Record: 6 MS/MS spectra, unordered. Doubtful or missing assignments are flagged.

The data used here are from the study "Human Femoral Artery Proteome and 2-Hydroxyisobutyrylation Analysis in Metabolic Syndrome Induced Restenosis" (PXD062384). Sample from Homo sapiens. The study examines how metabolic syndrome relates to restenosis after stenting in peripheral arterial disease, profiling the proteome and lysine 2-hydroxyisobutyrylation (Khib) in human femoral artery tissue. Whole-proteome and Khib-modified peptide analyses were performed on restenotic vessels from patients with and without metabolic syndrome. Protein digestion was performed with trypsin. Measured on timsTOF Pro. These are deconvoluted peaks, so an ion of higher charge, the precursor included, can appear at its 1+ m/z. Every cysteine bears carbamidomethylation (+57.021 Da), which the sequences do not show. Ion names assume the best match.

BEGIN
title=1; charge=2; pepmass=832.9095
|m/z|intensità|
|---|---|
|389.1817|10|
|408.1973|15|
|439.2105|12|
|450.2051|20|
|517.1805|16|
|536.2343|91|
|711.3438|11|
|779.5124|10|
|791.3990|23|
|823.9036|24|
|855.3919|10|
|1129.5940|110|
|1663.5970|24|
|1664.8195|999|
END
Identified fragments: 791.3990 = y7, 1129.5940 = y11, 711.3438 = y13++, 536.2343 = b4, 389.1817 = b3-H2O, 823.9036 = parent-H2O++, 1664.8195 = parent
Leading candidate: DKYEPAAVSEQGDKK
Match probability: 60%
Not ruled out: none close
Neutral mass: 1663.804 Da

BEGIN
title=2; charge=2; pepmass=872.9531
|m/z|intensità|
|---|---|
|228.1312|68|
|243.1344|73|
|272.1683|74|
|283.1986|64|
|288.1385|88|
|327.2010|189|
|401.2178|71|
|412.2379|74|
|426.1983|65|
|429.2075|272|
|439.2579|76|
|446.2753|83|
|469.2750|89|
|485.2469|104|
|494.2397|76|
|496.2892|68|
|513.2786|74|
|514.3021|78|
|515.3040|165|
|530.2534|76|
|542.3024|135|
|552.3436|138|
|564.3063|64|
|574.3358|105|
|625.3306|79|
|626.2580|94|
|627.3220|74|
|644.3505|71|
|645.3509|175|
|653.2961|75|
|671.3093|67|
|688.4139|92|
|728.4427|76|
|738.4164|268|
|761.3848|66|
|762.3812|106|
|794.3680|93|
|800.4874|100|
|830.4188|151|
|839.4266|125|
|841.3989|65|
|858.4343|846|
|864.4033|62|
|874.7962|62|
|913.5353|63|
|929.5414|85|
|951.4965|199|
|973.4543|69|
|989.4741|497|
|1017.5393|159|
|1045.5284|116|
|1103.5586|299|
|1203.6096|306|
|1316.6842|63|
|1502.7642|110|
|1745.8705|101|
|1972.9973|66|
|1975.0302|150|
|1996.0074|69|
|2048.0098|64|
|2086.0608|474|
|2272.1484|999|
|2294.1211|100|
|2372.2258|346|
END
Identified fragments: 761.3848 = y7, 858.4343 = y8, 989.4741 = y9, 1203.6096 = y11, 1316.6842 = y12, 1502.7642 = y13, 243.1344 = b2, 429.2075 = b3, 542.3024 = b4, 841.3989 = y8-NH3, 625.3306 = b5-H2O, 738.4164 = b6-H2O, 401.2178 = a3, 514.3021 = a4
Leading candidate: LEWLTLMPNASNLDK
Match probability: 90%
Not ruled out: none close
Monoisotopic mass: 1743.8866 Da | Neutral mass: 1743.892 Da

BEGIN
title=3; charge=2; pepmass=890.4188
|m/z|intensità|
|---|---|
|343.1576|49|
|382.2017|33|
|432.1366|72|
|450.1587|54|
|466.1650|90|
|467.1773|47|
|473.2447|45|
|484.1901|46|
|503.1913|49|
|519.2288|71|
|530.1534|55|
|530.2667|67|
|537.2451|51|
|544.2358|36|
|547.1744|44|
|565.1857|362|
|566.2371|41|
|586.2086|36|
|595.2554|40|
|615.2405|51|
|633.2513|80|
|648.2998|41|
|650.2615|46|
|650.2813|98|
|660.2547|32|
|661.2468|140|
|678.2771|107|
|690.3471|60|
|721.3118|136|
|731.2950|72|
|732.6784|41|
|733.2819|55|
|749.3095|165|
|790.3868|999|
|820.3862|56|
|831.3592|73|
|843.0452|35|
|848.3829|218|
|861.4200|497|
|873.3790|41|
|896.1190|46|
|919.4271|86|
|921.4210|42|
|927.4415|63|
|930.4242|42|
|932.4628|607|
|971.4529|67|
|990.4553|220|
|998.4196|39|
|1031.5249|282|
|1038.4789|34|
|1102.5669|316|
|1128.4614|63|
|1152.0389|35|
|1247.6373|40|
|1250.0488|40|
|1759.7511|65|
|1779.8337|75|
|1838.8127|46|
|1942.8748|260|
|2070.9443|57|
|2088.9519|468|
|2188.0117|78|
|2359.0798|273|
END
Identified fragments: 473.2447 = y5, 530.2667 = y6, 790.3868 = y8, 861.4200 = y9, 932.4628 = y10, 1031.5249 = y11, 1102.5669 = y12, 450.1587 = b4, 565.1857 = b5, 678.2771 = b6, 749.3095 = b7, 848.3829 = b8, 919.4271 = b9, 990.4553 = b10, 547.1744 = b5-H2O, 660.2547 = b6-H2O, 661.2468 = b6-NH3, 731.2950 = b7-H2O, 831.3592 = b8-NH3, 650.2813 = a6, 721.3118 = a7, 820.3862 = a8, 1779.8337 = parent
Leading candidate: DGYNDIAVAAPYGGPSGR
Match probability: 99%
Not ruled out: none close
Monoisotopic mass: 1778.8224 Da | Neutral mass: 1778.823 Da

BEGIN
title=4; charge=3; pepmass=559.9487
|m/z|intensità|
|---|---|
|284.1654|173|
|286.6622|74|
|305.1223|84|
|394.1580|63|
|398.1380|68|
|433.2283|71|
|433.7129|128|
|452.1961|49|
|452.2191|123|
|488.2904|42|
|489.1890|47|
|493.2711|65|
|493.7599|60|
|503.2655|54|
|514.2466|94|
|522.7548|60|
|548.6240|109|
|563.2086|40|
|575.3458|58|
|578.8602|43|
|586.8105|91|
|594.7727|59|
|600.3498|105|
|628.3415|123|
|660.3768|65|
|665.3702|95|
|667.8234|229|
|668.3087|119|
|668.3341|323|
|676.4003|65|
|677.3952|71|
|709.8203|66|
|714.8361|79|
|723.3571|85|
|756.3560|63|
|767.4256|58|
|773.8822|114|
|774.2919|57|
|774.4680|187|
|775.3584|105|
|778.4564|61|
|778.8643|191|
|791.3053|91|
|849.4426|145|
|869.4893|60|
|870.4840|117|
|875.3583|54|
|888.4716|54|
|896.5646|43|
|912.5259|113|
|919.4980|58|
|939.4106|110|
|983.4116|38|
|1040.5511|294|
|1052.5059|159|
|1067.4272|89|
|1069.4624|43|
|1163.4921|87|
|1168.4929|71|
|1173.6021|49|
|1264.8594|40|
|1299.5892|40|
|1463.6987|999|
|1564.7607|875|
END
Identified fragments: 1040.5511 = y8, 667.8234 = y10++, 1463.6987 = y11, 1564.7607 = y12, 1168.4929 = b9, 723.3571 = y11-H2O++, 773.8822 = y12-H2O++, 394.1580 = int. TEY
Leading candidate: LTEYMEHTYLIHK
Match probability: 90%
Not ruled out: none close
Monoisotopic mass: 1676.8232 Da | Neutral mass: 1676.824 Da

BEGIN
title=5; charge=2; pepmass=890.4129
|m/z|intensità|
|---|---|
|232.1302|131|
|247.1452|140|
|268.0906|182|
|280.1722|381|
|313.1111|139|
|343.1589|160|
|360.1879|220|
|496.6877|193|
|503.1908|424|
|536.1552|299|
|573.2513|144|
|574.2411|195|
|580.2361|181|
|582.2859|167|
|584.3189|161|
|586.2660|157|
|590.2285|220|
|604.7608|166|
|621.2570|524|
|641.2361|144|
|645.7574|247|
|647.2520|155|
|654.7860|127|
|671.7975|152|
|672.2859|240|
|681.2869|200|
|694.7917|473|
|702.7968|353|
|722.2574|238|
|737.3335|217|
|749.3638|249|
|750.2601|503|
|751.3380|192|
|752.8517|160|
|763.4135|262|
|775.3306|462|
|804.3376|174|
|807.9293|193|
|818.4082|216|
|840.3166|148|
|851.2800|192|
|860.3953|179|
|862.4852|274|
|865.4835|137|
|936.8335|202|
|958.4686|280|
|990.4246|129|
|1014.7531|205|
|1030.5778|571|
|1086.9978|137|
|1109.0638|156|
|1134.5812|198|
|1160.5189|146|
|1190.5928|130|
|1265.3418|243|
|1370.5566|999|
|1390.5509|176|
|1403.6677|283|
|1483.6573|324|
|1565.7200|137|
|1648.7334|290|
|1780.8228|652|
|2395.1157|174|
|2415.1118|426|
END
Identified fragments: 763.4135 = y6, 862.4852 = y7, 1030.5778 = y9, 1190.5928 = y10, 1565.7200 = y13, 343.1589 = b3, 503.1908 = b4, 590.2285 = b5, 750.2601 = b6, 621.2570 = b11++, 694.7917 = b12++, 751.3380 = b13++, 1648.7334 = b14, 1370.5566 = b12-H2O, 1483.6573 = b13-H2O, 722.2574 = a6
Leading candidate: VDQCSCPAVHSFIFI
Match probability: 99%
Not ruled out: none close
Monoisotopic mass: 1778.8120 Da | Neutral mass: 1778.811 Da

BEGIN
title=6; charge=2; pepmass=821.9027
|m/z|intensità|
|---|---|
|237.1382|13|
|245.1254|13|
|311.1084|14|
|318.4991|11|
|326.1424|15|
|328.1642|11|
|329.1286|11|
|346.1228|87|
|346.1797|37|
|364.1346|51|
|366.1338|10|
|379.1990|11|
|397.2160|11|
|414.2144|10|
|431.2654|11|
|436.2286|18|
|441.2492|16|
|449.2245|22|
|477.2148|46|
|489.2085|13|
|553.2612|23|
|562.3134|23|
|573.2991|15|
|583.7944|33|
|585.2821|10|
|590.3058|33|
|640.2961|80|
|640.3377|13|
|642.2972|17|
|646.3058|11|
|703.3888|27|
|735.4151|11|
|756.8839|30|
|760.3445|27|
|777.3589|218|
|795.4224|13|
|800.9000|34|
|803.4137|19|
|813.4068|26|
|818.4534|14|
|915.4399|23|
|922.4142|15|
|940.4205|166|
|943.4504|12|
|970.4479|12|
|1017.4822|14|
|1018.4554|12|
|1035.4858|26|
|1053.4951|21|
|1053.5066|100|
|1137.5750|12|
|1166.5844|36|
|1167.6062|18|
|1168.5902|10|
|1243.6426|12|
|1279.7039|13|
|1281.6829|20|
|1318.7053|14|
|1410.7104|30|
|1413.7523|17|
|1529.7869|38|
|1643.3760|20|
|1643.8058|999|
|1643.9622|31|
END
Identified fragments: 553.2612 = y5, 640.2961 = y6, 777.3589 = y7, 940.4205 = y8, 1053.5066 = y9, 1166.5844 = y10, 583.7944 = y10++, 640.3377 = y11++, 1410.7104 = y12, 364.1346 = b3, 477.2148 = b4, 590.3058 = b5, 703.3888 = b6, 922.4142 = y8-H2O, 1035.4858 = y9-H2O, 346.1228 = b3-H2O, 449.2245 = a4, 346.1797 = int. TML, 414.2144 = int. LYH, 489.2085 = int. YHST
Leading candidate: MTMLLLYHSTMSSK
Match probability: 99%
Not ruled out: none close
Monoisotopic mass: 1641.7929 Da | Neutral mass: 1641.791 Da